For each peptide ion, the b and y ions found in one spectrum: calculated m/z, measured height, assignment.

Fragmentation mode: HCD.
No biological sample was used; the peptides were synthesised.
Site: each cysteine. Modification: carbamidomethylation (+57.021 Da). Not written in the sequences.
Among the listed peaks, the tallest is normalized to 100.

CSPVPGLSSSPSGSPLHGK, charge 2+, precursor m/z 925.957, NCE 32
• 204.134 2 = y2
• 248.070 21 = b2
• 341.193 6 = y3
• 345.123 19 = b3
• 444.191 24 = b4
• 551.330 10 = y5
• 704.365 78 = y15^2
• 711.349 3 = b7
• 802.426 8 = y17^2
• 879.468 22 = y9
• 966.500 7 = y10
• 1053.532 11 = y11
• 1140.564 24 = y12
• 1253.648 5 = y13
• 1310.670 4 = y14
• 1407.723 100 = y15
• 1603.844 6 = y17

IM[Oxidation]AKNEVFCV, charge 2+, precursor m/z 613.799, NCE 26
• 118.086 4 = y1
• 261.127 15 = b2
• 278.117 100 = y2
• 332.164 7 = b3
• 352.176 2 = b6^2
• 401.710 9 = b7^2
• 425.185 30 = y3
• 460.259 3 = b4
• 475.244 13 = b8^2
• 524.254 2 = y4
• 555.260 23 = b9^2
• 557.257 2 = y9^2
• 574.302 3 = b5
• 703.344 11 = b6
• 767.339 2 = y6
• 802.413 50 = b7
• 895.434 5 = y7
• 949.481 69 = b8
• 966.471 32 = y8
• 1109.512 5 = b9
• 1113.507 8 = y9

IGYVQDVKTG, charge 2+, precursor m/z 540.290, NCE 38
• 171.113 47 = b2
• 177.087 35 = y2
• 305.182 100 = y3
• 334.176 51 = b3
• 404.250 37 = y4
• 433.245 4 = b4
• 519.277 30 = y5
• 561.303 3 = b5
• 647.336 32 = y6
• 676.330 4 = b6
• 746.404 23 = y7
• 909.468 6 = y8
• 966.489 28 = y9